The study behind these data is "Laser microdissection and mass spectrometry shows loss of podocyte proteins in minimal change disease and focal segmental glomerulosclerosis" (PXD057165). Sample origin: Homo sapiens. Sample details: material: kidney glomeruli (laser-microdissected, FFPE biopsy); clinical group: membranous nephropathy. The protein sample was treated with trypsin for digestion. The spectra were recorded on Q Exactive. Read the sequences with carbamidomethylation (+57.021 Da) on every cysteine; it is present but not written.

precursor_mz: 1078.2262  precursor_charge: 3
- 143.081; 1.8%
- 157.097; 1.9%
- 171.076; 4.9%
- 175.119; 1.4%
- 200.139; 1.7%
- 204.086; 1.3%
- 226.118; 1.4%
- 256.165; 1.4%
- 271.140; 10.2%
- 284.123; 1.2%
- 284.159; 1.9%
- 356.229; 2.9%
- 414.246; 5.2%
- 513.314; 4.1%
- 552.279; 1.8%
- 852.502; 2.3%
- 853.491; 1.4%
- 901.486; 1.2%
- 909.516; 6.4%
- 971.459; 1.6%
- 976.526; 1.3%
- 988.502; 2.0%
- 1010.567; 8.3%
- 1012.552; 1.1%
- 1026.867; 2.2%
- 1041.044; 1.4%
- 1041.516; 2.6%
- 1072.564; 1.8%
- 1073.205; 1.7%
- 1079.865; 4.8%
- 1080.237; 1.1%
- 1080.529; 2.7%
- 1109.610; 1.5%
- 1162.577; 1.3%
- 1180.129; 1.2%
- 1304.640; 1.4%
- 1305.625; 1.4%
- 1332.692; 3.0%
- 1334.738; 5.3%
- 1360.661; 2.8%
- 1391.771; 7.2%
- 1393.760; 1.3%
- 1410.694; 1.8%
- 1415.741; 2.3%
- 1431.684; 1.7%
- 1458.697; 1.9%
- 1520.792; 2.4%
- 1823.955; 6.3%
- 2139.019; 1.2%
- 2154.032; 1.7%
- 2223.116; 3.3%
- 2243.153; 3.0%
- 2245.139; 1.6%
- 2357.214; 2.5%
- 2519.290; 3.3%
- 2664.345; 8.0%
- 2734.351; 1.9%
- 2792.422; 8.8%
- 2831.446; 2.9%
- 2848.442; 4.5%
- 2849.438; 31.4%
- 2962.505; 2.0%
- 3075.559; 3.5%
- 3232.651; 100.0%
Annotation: {"y1": 175.119, "y4": 414.246, "y5": 513.314, "y8": 852.502, "y9": 909.516, "y10": 1010.567, "y11": 1109.610, "y13": 1334.738, "y14": 1391.771, "y15": 1520.792, "y18++": 901.486, "y20++": 1041.044, "y22": 2357.214, "y25": 2664.345, "y25++": 1332.692, "y27": 2792.422, "y28": 2849.438, "y29": 2962.505, "b2": 157.097, "b3": 271.140, "b14": 1431.684, "b22": 2223.116, "b23++": 1162.577, "b27++": 1360.661, "y28-H2O": 2831.446, "b7-NH3": 552.279, "p-NH3+++": 1072.564, "p": 3232.651, "internal AA": 143.081, "internal PQ": 226.118, "internal EGP": 284.123}
Top hit: GVNIGGAGSYIYEKPLAEGPQVTGPIEVPAAR + a sodium ion in place of a proton (+21.982 Da) (site open) - fairly confident
Measured neutral mass: 3231.657 Da